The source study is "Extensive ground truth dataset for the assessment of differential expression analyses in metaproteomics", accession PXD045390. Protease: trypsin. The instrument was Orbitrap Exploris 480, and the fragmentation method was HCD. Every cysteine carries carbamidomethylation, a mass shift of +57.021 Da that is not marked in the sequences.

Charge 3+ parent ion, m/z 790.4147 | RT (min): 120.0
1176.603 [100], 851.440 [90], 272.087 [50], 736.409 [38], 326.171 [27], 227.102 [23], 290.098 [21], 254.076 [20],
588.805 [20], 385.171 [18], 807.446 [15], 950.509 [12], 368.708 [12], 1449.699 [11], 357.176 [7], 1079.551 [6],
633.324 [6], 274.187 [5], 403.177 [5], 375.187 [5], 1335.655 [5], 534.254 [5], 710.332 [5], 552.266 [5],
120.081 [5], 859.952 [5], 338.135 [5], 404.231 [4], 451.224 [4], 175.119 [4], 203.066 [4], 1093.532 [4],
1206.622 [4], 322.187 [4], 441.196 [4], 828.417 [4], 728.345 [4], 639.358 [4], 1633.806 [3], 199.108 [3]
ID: (pyro)-QEPLTVFHSALENIAPHVEVR
Match confidence: secure, 99%
Chemical formula: C107H165N29O32; Calculated monoisotopic mass: 2368.2175 Da; Precursor mass error: +2.0 ppm; Intensity explained: 45%; Bonds covered: 12 of 20; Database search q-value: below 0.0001; Neutral mass: 2368.222 Da; Order not shown by the fragments: Q1-P3, L4-T5, F7-A10, H17-E19
Annotation: 175.119 [y1], 274.187 [y2], 639.358 [y5], 736.409 [y6], 368.708 [y6(2+)], 807.446 [y7], 404.231 [y7(2+)], 859.952 [y15(2+)], 338.135 [b3], 552.266 [b5], 1093.532 [b10], 1206.622 [b11], 1335.655 [b12], 1449.699 [b13], 1633.806 [b15], 851.440 [y15-NH3(2+)], 534.254 [b5-H2O], 633.324 [b6-H2O], 199.108 [internal EP-CO], 227.102 [internal EP], 357.176 [internal LEN], 120.081 [F immonium]
Likely also present: DSSLPEVPGFVEFR (2+, m/z 789.89): 203.066 [b2], 290.098 [b3], 322.187 [y2], 728.345 [b7], 950.509 [y8], 1079.551 [y9], 1176.603 [y10]